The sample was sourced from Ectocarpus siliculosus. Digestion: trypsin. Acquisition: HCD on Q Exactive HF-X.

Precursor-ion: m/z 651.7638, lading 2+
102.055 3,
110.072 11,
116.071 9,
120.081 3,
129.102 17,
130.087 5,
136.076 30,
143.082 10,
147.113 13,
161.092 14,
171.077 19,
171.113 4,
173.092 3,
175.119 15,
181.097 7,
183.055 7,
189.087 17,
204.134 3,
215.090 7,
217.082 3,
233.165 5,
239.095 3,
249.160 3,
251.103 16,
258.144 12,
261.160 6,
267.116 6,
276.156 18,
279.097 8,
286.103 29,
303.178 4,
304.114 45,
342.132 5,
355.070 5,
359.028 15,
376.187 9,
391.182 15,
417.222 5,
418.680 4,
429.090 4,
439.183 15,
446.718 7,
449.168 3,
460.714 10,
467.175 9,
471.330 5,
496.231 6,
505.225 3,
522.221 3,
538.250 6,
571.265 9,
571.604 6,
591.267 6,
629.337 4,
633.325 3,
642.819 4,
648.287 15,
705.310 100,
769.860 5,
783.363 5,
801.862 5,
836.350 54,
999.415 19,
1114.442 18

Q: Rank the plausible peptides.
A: STDYMGGC[Propionamide]NGAR (90%)

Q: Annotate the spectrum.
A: 136.076: Imm-Y, 161.092: a(2)+, 171.077: b(2)-H2O+, 175.119: y(1)+, 189.087: b(2)+, 217.082: int TD, 251.103: int DY-CO, 279.097: int DY, 286.103: b(3)-H2O+, 303.178: y(3)+, 304.114: b(3)+, 417.222: y(4)+, 418.680: y(8)++, 439.183: a(4)+, 449.168: b(4)-H2O+, 467.175: b(4)+, 591.267: y(5)+, 648.287: y(6)+, 705.310: y(7)+, 836.350: y(8)+, 999.415: y(9)+, 1114.442: y(10)+